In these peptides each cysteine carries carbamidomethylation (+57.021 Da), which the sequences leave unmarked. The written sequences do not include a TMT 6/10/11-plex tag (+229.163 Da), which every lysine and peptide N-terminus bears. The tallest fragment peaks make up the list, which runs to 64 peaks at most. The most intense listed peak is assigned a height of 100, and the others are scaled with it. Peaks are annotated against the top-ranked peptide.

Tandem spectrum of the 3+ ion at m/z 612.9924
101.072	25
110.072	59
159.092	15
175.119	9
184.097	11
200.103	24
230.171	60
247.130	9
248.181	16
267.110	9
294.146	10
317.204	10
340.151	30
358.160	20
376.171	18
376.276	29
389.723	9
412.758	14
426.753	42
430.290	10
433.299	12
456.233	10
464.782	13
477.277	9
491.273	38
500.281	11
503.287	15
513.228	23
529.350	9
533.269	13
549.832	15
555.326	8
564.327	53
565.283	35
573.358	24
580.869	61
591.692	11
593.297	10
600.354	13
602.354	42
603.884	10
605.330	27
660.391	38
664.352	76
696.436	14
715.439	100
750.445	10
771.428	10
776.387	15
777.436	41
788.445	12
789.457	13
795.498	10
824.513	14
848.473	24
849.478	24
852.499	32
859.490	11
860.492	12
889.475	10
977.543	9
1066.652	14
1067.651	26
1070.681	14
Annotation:
175.119: y(1)
456.233: y(4)
593.297: y(5)
776.387: b(5)
889.475: b(6)
110.072: Imm-H
230.171: cleaved tag
Ranked matches:
  NMTEALLELHGHSR | 90%
PTMs: only the fixed ones | Precursor mass error: +2.1 ppm | Backbone bonds with an ion: 5 of 13 | Protein's organism: Rattus norvegicus | Precursor neutral mass: 1835.955 Da

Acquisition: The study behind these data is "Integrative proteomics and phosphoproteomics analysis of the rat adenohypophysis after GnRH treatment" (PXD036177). The biological source of the sample is Rattus norvegicus. Experimental condition: material: adenohypophysis; multiplexed conditions: negative control and GnRH (gonadorelin) treated. Digest: trypsin. The instrument was Q Exactive HF, and the fragmentation method was HCD.